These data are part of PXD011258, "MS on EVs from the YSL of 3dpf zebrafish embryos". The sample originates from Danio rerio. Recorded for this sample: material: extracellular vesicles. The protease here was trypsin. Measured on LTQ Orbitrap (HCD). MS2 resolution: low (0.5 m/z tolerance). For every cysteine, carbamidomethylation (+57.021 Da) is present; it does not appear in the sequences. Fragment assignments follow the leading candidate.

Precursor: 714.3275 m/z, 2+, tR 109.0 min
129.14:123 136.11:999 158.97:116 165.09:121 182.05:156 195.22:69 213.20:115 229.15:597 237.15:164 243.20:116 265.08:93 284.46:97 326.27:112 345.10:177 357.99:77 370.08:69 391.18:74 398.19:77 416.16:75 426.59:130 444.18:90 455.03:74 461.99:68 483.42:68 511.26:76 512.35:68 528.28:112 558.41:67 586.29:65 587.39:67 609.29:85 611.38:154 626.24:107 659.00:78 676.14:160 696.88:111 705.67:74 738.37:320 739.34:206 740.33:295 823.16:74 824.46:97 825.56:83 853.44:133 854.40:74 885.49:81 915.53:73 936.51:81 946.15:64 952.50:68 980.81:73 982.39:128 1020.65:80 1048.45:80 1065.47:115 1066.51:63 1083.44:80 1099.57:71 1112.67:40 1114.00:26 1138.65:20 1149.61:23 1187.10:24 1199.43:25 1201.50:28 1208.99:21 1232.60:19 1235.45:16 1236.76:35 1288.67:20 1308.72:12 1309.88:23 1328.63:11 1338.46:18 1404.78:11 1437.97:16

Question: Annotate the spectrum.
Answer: 182.05: y1 +Y, 345.10: y2 +Y, 326.27: b4, 611.38: b6 +WV, 740.33: b7 +E, 853.44: b8 +I, 982.39: b9 +E, 1083.44: b10 +T, 165.09: y1-NH3, 195.22: b2-NH3, 1065.47: b10-H2O, 136.11: Imm-Y, 158.97: Imm-W, 854.40: b8 isotope

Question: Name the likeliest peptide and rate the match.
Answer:
#1 NPGGWVEIETYY | 99%